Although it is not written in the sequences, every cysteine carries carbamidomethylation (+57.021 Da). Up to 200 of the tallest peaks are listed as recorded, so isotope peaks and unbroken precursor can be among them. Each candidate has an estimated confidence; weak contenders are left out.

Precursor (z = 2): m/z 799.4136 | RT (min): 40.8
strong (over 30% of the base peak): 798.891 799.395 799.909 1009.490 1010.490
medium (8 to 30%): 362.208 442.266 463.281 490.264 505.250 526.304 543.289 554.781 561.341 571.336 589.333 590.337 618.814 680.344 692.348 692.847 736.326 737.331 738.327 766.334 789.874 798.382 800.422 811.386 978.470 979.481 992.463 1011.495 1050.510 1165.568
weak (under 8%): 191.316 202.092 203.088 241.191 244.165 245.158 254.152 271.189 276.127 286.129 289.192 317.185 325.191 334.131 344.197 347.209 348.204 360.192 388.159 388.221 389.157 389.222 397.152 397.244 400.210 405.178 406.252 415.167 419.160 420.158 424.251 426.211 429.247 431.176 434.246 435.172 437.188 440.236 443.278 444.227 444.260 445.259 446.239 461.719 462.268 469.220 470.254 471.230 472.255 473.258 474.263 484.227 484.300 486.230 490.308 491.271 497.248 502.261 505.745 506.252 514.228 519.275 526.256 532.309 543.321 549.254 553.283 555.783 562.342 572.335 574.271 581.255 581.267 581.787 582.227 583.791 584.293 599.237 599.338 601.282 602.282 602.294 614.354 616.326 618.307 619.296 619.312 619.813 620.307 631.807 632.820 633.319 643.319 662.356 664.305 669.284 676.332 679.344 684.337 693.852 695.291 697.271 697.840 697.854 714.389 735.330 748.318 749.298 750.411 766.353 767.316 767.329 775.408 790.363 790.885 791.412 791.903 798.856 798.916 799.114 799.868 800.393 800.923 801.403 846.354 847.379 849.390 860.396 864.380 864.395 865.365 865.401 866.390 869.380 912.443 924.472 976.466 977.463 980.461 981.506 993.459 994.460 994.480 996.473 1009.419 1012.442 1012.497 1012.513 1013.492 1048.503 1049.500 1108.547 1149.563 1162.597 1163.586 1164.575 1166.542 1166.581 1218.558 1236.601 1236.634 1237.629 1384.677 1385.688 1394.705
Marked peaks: 244.17 -> y2; 429.25 -> y4; 543.29 -> y5; 680.34 -> y6; 811.39 -> y7; 912.44 -> y8; 1009.49 -> y9; 505.25 -> y9^2; 1108.55 -> y10; 554.78 -> y10^2; 1165.57 -> y11; 1236.60 -> y12; 618.81 -> y12^2; 692.35 -> y13^2; 362.21 -> b3; 490.26 -> b5; 589.33 -> b6; 526.26 -> y5-NH3; 992.46 -> y9-NH3; 344.20 -> b3-H2O; 472.26 -> b5-H2O; 519.28 -> b10-H2O^2; 633.32 -> b12-H2O^2; 462.27 -> a5; 561.34 -> a6; 254.15 -> int(GVP); 437.19 -> int(HNNA); 695.29 -> int(PTMHNN); 473.26 -> b5-H2O iso1; 491.27 -> b5 iso1; 562.34 -> a6 iso1; 590.34 -> b6 iso1; 619.31 -> y12^2 iso1; 619.81 -> y12^2 iso2; 692.85 -> y13^2 iso1; 993.46 -> y9-NH3 iso1; 994.46 -> y9-NH3 iso2; 1010.49 -> y9 iso1; 1011.50 -> y9 iso2; 1012.50 -> y9 iso3; 1166.58 -> y11 iso1
Leading candidate: TLFAGVPTMHNNAPK
ID confidence: almost certain
Modifications: none | Elemental formula: C71H112N20O20S | Precursor error: +2.8 ppm | Intensity explained: 35% | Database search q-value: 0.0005 | Neutral mass: 1596.813 Da

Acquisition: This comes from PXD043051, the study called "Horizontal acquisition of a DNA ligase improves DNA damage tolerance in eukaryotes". The specimen is from Adineta vaga. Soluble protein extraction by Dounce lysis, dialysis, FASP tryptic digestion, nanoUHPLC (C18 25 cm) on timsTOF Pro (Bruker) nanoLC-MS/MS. Conditions of this sample: material: whole animal soluble protein extract. Digest: trypsin. MS used: timsTOF Pro.